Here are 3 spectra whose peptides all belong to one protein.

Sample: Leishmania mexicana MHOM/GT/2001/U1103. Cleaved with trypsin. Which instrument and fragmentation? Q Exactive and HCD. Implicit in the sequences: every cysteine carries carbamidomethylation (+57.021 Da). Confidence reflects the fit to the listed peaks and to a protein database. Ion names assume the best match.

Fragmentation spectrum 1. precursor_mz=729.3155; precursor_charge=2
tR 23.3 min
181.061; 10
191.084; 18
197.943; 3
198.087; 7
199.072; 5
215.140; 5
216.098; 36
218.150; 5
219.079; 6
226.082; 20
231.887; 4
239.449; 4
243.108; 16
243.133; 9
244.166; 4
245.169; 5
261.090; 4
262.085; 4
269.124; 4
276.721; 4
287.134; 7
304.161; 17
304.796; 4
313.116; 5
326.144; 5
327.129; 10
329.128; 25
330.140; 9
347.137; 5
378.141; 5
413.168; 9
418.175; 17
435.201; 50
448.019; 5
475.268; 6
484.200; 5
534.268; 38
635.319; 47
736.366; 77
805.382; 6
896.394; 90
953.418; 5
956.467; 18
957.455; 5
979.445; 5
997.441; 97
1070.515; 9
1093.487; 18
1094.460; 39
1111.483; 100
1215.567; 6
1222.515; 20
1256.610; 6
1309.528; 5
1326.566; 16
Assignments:
y2: 304.161
y3: 435.201
y4: 534.268
y5: 635.319
y6: 736.366
y7: 896.394
y8: 997.441
y9: 1111.483
y11: 1326.566
b2: 219.079
b3: 347.137
y2-NH3: 287.134
y3-NH3: 418.175
y9-NH3: 1094.460
y10-NH3: 1222.515
b3-H2O: 329.128
a2: 191.084
internal-SQ-H2O: 198.087
internal-SQ: 216.098
internal-QN: 243.108
internal-ME: 261.090
internal-TC: 262.085
internal-SQN: 330.140
Putative IDs:
#1 MSQNTCTTVMER, probability 99%

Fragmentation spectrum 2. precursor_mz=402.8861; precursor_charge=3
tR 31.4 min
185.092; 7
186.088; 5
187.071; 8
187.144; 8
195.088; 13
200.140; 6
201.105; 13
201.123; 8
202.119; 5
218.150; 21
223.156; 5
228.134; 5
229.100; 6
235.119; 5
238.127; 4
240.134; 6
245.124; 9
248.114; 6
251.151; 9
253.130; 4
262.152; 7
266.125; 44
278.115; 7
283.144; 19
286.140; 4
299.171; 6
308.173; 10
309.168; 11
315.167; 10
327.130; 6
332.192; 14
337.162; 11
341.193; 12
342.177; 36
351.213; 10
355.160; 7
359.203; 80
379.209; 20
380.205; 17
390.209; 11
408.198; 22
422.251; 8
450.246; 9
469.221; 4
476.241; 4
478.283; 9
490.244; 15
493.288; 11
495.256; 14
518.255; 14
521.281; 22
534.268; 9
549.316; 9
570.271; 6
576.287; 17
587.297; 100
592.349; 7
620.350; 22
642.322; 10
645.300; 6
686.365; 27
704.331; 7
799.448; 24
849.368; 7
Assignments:
y2: 262.152
y3: 359.203
y4: 490.244
y5: 587.297
y6: 686.365
y7: 799.448
y11³⁺: 379.209
b5: 408.198
b6: 521.281
b7: 620.350
y2-NH3: 245.124
y3-H2O: 341.193
y3-NH3: 342.177
y5-NH3: 570.271
b4-H2O: 253.130
a5: 380.205
a6: 493.288
internal-PS: 185.092
internal-GH: 195.088
internal-PM-CO: 201.105
internal-HL-CO: 223.156
internal-PM: 229.100
internal-HL: 251.151
internal-AGH: 266.125
internal-GHL: 308.173
internal-AAGH: 337.162
Putative IDs:
#1 AAAGHLVPMPSR, probability 99%

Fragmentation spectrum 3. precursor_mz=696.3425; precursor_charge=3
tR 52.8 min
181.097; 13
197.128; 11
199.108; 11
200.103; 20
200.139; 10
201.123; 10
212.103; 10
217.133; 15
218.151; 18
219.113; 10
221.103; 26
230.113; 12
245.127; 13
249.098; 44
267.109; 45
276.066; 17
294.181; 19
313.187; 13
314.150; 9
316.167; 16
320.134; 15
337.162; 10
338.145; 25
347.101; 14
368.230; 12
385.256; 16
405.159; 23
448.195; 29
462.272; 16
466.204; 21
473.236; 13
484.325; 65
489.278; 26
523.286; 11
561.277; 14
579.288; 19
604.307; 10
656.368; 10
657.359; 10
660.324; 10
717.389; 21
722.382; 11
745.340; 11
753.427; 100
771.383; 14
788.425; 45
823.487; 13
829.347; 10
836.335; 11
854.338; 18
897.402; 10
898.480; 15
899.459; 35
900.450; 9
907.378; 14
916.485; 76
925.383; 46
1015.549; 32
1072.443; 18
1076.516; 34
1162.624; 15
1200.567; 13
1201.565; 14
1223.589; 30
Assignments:
y2: 218.151
y4: 489.278
y5: 604.307
y6: 717.389
y7: 788.425
y8: 916.485
y9: 1015.549
y10: 1162.624
b2: 267.109
b3: 338.145
b4: 466.204
b5: 579.288
b7: 854.338
b8: 925.383
b9: 1072.443
y2-H2O: 200.139
y2-NH3: 201.123
y8-H2O: 898.480
y8-NH3: 899.459
b2-H2O: 249.098
b3-H2O: 320.134
b4-H2O: 448.195
b5-H2O: 561.277
b7-H2O: 836.335
b8-H2O: 907.378
internal-AQ: 200.103
internal-AF: 219.113
internal-CD: 276.066
internal-AQI: 313.187
internal-HAQ: 337.162
internal-CDA: 347.101
Putative IDs:
#1 EHAQICDAFVQALDRDAK, probability 90%

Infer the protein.
Leucine rich repeat protein (LMXM_28_1990, E9B018).

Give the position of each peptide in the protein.
EHAQICDAFVQALDRDAK (19-36), AAAGHLVPMPSR (504-515), MSQNTCTTVMER (678-689).

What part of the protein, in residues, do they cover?
42 of 753 amino acid residues (6%).